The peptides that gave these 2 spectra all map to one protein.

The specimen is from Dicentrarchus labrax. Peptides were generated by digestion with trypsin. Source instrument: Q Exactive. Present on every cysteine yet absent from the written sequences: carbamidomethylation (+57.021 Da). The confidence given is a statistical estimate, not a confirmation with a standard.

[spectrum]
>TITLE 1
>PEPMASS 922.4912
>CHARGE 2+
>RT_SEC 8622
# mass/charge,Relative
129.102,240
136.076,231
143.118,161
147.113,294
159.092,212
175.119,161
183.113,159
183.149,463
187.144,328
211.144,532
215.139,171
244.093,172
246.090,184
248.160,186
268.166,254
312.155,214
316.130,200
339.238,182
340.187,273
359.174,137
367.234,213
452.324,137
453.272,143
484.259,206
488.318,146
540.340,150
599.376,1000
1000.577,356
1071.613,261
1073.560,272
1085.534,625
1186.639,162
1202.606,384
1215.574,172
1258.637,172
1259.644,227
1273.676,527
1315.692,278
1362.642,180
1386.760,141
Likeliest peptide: TLDQLSDAGQDVISLLR
ID confidence: 99%
Ion assignments: 175.119 (y1 +R), 488.318 (y4 +SLL), 1000.577 (y9), 1071.613 (y10 +A), 1186.639 (y11 +D), 1273.676 (y12 +S), 1386.760 (y13 +L), 215.139 (b2 +TL), 312.155 (b3-H2O), 187.144 (a2), 244.093 (DAG internal)

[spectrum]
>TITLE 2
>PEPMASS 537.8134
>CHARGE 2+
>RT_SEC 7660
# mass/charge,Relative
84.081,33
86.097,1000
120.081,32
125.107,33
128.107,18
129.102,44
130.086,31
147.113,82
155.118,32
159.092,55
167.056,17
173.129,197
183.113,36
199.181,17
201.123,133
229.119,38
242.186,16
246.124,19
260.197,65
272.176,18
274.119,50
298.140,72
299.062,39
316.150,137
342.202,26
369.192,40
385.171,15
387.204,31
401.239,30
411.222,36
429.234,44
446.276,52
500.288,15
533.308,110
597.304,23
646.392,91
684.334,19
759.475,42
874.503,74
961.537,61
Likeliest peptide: LSDLLSWIK
ID confidence: 99%
Ion assignments: 147.113 (y1 +K), 260.197 (y2 +I), 446.276 (y3 +W), 533.308 (y4 +S), 646.392 (y5 +L), 759.475 (y6 +L), 874.503 (y7 +D), 961.537 (y8 +S), 201.123 (b2 +LS), 316.150 (b3 +D), 429.234 (b4 +L), 129.102 (y1-H2O), 130.086 (y1-NH3), 242.186 (y2-H2O), 183.113 (b2-H2O), 298.140 (b3-H2O), 411.222 (b4-H2O), 173.129 (a2), 401.239 (a4), 229.119 (DL internal), 246.124 (SW-CO internal), 274.119 (SW internal), 342.202 (DLL internal), 369.192 (LSW-H2O internal), 387.204 (LSW internal), 500.288 (LLSW internal), 84.081 (imm K-NH3), 86.097 (imm L/I), 159.092 (imm W)

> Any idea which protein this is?
Utrophin (utrn, A0A8C4ESG3).